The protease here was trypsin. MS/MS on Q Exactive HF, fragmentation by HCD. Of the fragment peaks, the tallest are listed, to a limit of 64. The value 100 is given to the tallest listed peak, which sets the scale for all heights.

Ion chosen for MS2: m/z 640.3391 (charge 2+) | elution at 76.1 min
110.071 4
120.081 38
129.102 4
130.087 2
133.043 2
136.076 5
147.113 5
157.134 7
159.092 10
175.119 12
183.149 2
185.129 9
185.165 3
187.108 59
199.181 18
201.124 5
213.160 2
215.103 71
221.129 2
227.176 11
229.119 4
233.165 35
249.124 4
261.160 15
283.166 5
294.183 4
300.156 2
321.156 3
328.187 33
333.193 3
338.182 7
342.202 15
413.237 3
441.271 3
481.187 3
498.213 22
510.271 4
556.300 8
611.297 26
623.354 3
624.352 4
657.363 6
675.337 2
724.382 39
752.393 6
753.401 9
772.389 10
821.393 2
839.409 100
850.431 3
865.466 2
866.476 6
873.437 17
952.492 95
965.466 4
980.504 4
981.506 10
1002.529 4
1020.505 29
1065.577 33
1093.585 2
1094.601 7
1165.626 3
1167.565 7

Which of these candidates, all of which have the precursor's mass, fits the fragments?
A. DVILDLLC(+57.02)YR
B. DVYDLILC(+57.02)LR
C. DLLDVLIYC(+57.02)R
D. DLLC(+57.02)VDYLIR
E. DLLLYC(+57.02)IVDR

Choice A, DVILDLLC(+57.02)YR. Looking at matched b and y ions, we get 12 for A, 3 for B, 7 for C, 3 for D and 3 for E.

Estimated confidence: very strong, 99%
Ion assignments: 839.409 is y6, 952.492 is y7, 215.103 is b2, 187.108 is a2, 724.382 is y5, 328.187 is b3, 1065.577 is y8, 611.297 is y4, 498.213 is y3, 199.181 is int. IL-CO, 342.202 is int. ILD, 175.119 is y1, 227.176 is int. IL, 556.300 is b5, 338.182 is y2, 136.076 is immonium Y, 201.124 is int. LD-CO, 229.119 is int. LD, 185.165 is int. VI-CO, 481.187 is y3-NH3, 441.271 is b4, 321.156 is y2-NH3, 213.160 is int. VI, 821.393 is y6-H2O, 133.043 is immonium C(cam)
Probably mixed in: LFFTDYSLFK, 2+, precursor 640.83. Ions: 147.113 is y1, 261.160 is b2, 294.183 is y2, 657.363 is y5, 772.389 is y6, 873.437 is y7, 1020.505 is y8, 1167.565 is y9